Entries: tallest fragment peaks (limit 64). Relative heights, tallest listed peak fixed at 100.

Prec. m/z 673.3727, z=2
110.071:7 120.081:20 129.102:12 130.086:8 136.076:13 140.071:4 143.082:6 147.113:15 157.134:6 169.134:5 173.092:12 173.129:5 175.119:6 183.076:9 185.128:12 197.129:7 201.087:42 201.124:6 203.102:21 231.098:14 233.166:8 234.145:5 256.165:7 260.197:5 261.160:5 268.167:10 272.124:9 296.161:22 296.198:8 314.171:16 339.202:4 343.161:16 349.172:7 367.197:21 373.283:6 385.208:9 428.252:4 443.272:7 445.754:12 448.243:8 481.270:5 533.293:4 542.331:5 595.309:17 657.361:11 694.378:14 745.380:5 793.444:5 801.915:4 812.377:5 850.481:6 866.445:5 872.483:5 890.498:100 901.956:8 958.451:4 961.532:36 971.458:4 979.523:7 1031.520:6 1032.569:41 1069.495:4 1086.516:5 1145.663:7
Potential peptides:
* EAIAAPVVFVDSK, firm
Modified residues: none; Formula: C62H100N14O19; Theoretical neutral mass: 1344.7289 Da; Mass error: +1.4 ppm; Bonds covered: 11 of 12; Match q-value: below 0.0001; Residues whose order the peaks leave open: E1-A2
Fragment assignments:
110.071 7 ?
120.081 20 imm(F)
129.102 12 y1-H2O
130.086 8 y1-NH3
136.076 13 ?
140.071 4 ?
143.082 6 int(AA)
147.113 15 y1
157.134 6 int(AI-CO)
169.134 5 int(PV-CO)
173.092 12 a2
173.129 5 ?
175.119 6 ?
183.076 9 b2-H2O
185.128 12 int(AI)
197.129 7 int(PV)
201.087 42 b2
201.124 6 ?
203.102 21 ?
231.098 14 ?
233.166 8 ?
234.145 5 y2
256.165 7 int(AIA)
260.197 5 ?
261.160 5 ?
268.167 10 int(APV)
272.124 9 ?
296.161 22 b3-H2O
296.198 8 int(PVV)
314.171 16 b3
339.202 4 int(AAPV)
343.161 16 ?
349.172 7 y3
367.197 21 b4-H2O
373.283 6 ?
385.208 9 b4
428.252 4 ?
443.272 7 ?
445.754 12 y8^2+
448.243 8 y4
481.270 5 y9^2+
533.293 4 ?
542.331 5 int(PVVFV)
595.309 17 y5
657.361 11 int(PVVFVD)
694.378 14 y6
745.380 5 ?
793.444 5 y7
801.915 4 ?
812.377 5 ?
850.481 6 ?
866.445 5 ?
872.483 5 y8-H2O
890.498 100 y8
901.956 8 ?
958.451 4 ?
961.532 36 y9
971.458 4 ?
979.523 7 ?
1031.520 6 ?
1032.569 41 y10
1069.495 4 ?
1086.516 5 ?
1145.663 7 y11

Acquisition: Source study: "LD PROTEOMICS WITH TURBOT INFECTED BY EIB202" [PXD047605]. Derived from Scophthalmus maximus. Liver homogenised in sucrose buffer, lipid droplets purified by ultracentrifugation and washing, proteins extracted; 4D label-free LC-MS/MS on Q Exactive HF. Proteolysis: trypsin. Instrument: Q Exactive HF, HCD.